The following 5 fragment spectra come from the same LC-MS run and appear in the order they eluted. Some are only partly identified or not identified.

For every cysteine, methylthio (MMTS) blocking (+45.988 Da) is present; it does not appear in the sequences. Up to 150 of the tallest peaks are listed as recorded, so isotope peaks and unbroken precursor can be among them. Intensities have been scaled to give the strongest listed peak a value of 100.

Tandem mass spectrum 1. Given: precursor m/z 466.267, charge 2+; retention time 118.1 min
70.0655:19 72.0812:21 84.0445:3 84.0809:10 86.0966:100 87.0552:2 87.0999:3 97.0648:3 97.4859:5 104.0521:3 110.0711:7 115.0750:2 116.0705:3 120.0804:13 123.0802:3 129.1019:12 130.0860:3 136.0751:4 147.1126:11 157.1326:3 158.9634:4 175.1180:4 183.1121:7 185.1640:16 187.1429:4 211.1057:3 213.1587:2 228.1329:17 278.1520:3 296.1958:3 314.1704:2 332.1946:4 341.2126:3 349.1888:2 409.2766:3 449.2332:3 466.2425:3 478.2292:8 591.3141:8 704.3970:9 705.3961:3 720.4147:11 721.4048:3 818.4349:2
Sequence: LNLLEAMK
Reliability: 0.99
Theoretical neutral mass: 930.5208 Da
Matched intensity: 58%
Protein's organism: Saccharomyces cerevisiae
Neutral mass: 930.519 Da
Order not shown by the fragments: none
Ion assignments: 84.0445 [Imm-E-18], 84.0809 [Imm-K-17], 86.0966 [Imm-L/I], 87.0552 [Imm-N], 87.0999 [Imm-L/I 13C], 104.0521 [Imm-M], 129.1019 [y1-18], 130.0860 [y1-17], 147.1126 [y1], 211.1057 [b2-17], 228.1329 [b2], 278.1520 [y2], 314.1704 [LEA internal], 341.2126 [b3], 349.1888 [y3], 478.2292 [y4], 591.3141 [y5], 704.3970 [y6], 705.3961 [y6 13C], 818.4349 [y7]

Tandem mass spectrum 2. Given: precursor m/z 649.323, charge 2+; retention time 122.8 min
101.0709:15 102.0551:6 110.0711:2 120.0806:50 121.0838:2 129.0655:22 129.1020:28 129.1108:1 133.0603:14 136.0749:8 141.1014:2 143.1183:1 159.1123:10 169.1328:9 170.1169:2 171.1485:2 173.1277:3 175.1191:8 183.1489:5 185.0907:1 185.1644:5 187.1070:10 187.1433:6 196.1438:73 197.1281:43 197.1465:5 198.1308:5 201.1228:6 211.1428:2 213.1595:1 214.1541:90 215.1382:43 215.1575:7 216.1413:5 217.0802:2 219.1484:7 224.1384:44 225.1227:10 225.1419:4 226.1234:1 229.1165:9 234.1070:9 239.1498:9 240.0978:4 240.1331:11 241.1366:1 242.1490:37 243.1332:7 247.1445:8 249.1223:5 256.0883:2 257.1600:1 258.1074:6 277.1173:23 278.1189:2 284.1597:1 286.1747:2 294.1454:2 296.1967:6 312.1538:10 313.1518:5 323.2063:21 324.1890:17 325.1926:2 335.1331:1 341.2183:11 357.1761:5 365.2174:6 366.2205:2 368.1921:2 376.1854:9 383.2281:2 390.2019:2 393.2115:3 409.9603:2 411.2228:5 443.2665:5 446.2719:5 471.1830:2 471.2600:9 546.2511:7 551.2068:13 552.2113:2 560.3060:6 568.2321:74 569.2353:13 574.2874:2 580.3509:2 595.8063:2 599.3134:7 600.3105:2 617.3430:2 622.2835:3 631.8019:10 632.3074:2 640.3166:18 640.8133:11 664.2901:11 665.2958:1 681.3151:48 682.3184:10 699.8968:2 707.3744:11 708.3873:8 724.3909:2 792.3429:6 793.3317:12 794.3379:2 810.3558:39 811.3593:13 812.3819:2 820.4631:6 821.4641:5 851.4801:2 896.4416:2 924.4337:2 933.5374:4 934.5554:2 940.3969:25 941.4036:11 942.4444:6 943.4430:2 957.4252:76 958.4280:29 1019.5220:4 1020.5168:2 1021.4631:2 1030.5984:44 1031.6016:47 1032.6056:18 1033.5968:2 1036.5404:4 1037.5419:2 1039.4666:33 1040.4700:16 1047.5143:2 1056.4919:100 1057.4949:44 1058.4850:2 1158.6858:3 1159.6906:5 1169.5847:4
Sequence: QLDSTVHPDTGK
Reliability: 0.65
Could also be: something else - 0.35
Neutral mass: 1296.631 Da
Ion assignments: 101.0709 [a1], 110.0711 [Imm-H], 129.1020 [y1-18], 187.1070 [y2-17], 214.1541 [a2], 215.1575 [a2 13C], 224.1384 [b2-18], 225.1227 [b2-17], 225.1419 [b2-18 13C], 226.1234 [b2-17 13C], 242.1490 [b2], 357.1761 [b3], 368.1921 [y7-18^2+], 640.3166 [prec-18^2+], 640.8133 [prec-18^2+ 13C], 924.4337 [y9-17], 1039.4666 [y10-17], 1040.4700 [y10-17 13C], 1056.4919 [y10], 1057.4949 [y10 13C], 1169.5847 [y11]

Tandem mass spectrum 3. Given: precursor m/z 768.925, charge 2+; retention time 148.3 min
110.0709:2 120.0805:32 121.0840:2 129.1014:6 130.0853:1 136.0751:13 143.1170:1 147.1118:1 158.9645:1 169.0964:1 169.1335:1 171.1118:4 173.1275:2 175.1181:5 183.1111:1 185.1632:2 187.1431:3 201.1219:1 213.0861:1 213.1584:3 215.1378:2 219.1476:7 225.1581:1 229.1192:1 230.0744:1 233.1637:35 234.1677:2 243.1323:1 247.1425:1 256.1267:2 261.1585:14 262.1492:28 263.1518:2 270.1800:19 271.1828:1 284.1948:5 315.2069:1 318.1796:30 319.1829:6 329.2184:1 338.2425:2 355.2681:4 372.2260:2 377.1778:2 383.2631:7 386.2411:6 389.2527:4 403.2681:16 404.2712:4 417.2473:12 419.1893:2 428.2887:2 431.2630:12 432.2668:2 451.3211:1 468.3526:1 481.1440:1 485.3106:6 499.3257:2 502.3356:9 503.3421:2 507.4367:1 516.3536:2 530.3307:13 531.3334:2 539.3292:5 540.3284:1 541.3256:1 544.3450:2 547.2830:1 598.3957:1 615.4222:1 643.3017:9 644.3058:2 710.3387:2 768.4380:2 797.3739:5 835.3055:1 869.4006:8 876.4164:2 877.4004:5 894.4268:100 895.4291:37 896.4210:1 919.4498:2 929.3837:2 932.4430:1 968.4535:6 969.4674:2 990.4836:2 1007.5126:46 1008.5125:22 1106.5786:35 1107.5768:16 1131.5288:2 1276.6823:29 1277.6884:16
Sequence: FIGLVLPSYAVDSR
Reliability: 0.99
Theoretical neutral mass: 1535.8348 Da
Matched intensity: 81%
Protein's organism: Saccharomyces cerevisiae
Neutral mass: 1535.835 Da
Order not shown by the fragments: F1-I2, A10-V11
Ion assignments: 120.0805 [Imm-F], 121.0840 [Imm-F 13C], 136.0751 [Imm-Y], 143.1170 [IG-28 internal], 171.1118 [IG internal], 175.1181 [y1], 185.1632 [LV-28 internal], 213.1584 [LV internal], 233.1637 [a2], 234.1677 [a2 13C], 261.1585 [b2], 262.1492 [y2], 263.1518 [y2 13C], 270.1800 [GLV internal], 271.1828 [GLV internal 13C], 284.1948 [IGL internal], 318.1796 [b3], 319.1829 [b3 13C], 377.1778 [y3], 383.2631 [IGLV internal], 403.2681 [a4], 404.2712 [a4 13C], 419.1893 [PSYA internal], 431.2630 [b4], 432.2668 [b4 13C], 502.3356 [a5], 503.3421 [a5 13C], 530.3307 [b5], 531.3334 [b5 13C], 547.2830 [y5], 710.3387 [y6], 797.3739 [y7], 876.4164 [y8-18], 877.4004 [y8-17], 894.4268 [y8], 895.4291 [y8 13C], 990.4836 [y9-17], 1007.5126 [y9], 1008.5125 [y9 13C], 1106.5786 [y10], 1107.5768 [y10 13C], 1276.6823 [y12], 1277.6884 [y12 13C]

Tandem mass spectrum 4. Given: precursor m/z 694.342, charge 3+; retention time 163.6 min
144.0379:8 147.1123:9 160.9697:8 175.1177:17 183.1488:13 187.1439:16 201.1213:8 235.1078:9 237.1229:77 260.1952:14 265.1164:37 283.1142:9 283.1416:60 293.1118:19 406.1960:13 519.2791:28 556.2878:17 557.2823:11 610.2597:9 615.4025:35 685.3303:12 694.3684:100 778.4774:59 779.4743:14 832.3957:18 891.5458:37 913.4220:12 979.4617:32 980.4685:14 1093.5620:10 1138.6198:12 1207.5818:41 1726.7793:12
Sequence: TYYAEQTSDMLYELLLK
Reliability: 0.90
Theoretical neutral mass: 2080.0075 Da
Matched intensity: 47%
Protein's organism: Saccharomyces cerevisiae
Neutral mass: 2080.004 Da
Order not shown by the fragments: T1-Y2, Y3-M10, E13-L14
Ion assignments: 147.1123 [y1], 187.1439 [y3^2+], 235.1078 [YA internal], 237.1229 [a2], 260.1952 [y2], 265.1164 [b2], 293.1118 [YE internal], 406.1960 [LYE internal], 519.2791 [LYEL internal], 615.4025 [y5], 778.4774 [y6], 779.4743 [y6 13C], 891.5458 [y7]

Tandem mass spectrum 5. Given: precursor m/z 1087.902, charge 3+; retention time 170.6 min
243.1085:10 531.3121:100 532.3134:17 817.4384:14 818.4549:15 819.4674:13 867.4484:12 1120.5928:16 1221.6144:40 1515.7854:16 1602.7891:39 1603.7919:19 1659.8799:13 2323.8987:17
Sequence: LKGEEFITSVSQNLISFFTSSQSSLPSSLK
Reliability: 0.60
Could also be: something else - 0.40
Neutral mass: 3260.684 Da
Ion assignments: 243.1085 [QN internal], 531.3121 [y5], 532.3134 [y5 13C], 817.4384 [b7], 818.4549 [y8], 1120.5928 [y11], 1221.6144 [y12], 1515.7854 [y14], 1602.7891 [y15], 1603.7919 [y15 13C], 1659.8799 [b15]

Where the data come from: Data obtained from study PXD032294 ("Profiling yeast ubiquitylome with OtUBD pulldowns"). This one is from Saccharomyces cerevisiae. Experimental condition: material: whole cell lysate, affinity pulldown eluate; medium: YPD; time: mid-exponential phase. Cleaved with trypsin. The experiment used Q Exactive as its mass spectrometer.